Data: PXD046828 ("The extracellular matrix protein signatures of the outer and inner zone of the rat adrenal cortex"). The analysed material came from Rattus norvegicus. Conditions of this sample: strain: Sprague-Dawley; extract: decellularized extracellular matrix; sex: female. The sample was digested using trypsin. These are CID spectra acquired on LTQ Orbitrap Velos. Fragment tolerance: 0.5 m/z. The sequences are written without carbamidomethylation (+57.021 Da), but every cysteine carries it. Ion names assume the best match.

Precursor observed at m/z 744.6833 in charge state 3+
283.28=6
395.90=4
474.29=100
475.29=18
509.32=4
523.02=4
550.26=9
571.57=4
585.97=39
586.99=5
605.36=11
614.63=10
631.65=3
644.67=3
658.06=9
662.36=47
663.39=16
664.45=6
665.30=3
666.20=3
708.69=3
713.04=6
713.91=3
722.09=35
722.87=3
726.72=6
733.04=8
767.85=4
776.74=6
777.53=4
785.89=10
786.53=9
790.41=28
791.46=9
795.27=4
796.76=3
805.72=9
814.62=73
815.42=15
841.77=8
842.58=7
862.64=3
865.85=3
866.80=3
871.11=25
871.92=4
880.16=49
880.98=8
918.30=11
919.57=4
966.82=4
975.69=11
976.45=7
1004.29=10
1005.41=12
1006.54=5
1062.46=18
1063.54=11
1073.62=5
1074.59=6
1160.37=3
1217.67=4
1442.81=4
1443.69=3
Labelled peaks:
474.29 y4
605.36 y5 +M
662.36 y6 +G
790.41 y7 +Q
395.90 y7++
1073.62 y10 +P[+15.9949]GL
585.97 y11++ +P
614.63 y12++ +G
658.06 y13++ +S
841.77 y17++
975.69 y20++ +PP[+15.9949]G
1004.29 y21++ +G
283.28 b4
550.26 b7 +PP[+15.9949]G
1005.41 b12
1062.46 b13 +G
1442.81 b17
722.09 b17++
785.89 b18++ +Q
814.62 b19++ +G
880.16 b20++ +M
713.04 b17-H2O++
663.39 y6 isotope
791.46 y7 isotope
1006.54 b12 isotope
1063.54 b13 isotope
1443.69 b17 isotope
Interpretation: GPAGPP[+15.9949]GPP[+15.9949]GTSGPP[+15.9949]GLQGMP[+15.9949]GER 0.55 / GPAGPP[+15.9949]GP[+15.9949]PGTSGPP[+15.9949]GLQGMP[+15.9949]GER 0.15 / anything else 0.30
The fragments leave the site open.